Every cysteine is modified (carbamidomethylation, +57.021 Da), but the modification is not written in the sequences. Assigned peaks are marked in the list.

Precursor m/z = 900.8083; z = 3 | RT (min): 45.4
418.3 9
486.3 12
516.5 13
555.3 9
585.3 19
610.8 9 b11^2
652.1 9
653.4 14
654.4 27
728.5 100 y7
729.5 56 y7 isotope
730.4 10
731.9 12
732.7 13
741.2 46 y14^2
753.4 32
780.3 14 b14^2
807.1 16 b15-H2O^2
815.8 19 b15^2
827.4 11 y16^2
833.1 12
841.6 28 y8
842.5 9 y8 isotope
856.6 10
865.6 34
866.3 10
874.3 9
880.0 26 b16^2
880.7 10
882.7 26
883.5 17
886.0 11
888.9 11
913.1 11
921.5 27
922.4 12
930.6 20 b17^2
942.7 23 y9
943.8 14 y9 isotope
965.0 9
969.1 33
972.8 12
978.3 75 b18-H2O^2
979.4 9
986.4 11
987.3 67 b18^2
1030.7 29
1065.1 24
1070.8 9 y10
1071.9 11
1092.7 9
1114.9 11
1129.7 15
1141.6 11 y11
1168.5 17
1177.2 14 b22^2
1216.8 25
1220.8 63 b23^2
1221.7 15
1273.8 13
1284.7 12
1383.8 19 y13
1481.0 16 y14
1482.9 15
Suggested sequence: AINRMGFEEATPIQ(deam)AQTIPLGLSNK
Reliability: 85%
Modified residues: deamidation on Q14
Formula: C118H194N32O38S
Theoretical neutral mass: 2699.3953 Da
Share of listed intensity explained: 51%
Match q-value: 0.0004
Protein match: DEAD-box ATP-dependent RNA helicase CshA (cshA, P96614)
Residues whose order the peaks leave open: A1-E9, A10-T11, I13-Q14, P19-L22, N24-K25

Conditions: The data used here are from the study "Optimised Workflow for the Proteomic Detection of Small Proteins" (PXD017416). organism=Bacillus subtilis subsp. subtilis str. 168. Sample conditions: strain: 168 trp+; material: cells (intracellular proteins); extract: Lys-C digest; method: LTQ Orbitrap Elite, CID. For these spectra the fragmentation method was CID. Fragments were measured at unit resolution, so match them within 0.5 m/z.